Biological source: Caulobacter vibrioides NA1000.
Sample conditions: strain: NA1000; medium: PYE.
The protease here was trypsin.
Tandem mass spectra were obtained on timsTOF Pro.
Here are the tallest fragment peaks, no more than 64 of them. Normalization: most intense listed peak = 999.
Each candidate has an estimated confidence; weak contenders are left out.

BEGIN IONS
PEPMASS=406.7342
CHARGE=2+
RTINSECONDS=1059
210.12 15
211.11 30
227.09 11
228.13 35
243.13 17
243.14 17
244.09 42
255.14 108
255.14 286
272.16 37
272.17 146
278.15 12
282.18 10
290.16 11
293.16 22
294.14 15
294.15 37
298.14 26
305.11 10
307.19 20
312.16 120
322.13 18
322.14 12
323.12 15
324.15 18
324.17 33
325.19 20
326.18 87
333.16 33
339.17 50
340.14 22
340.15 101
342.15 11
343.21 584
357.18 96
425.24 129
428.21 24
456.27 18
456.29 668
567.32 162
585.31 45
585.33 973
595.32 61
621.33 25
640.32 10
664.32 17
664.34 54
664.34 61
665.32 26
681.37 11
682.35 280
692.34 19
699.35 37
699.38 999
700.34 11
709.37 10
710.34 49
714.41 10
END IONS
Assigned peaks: 272.17 = y2 +PR; 343.21 = y3 +A; 456.29 = y4 +L; 585.33 = y5 +E; 699.38 = y6 +N; 228.13 = b2 +LN; 357.18 = b3 +E; 255.14 = y2-NH3; 326.18 = y3-NH3; 567.32 = y5-H2O; 681.37 = y6-H2O; 682.35 = y6-NH3; 211.11 = b2-NH3; 339.17 = b3-H2O; 340.15 = b3-NH3; 621.33 = b6-NH3; 243.13 = internal-EL; 244.09 = internal-NE; 282.18 = internal-LAP; 428.21 = internal-NELA
Rank 1: LNELAPR (confidence 99%)
Modifications: none
Elemental formula: C35H61N11O11
Error: -1.7 ppm
Matched intensity: 79%
Bond coverage: 5 of 6
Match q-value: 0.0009
Protein's organism: Caulobacter vibrioides
Observed mass: 811.454 Da
Stretches of unproven order: P6-R7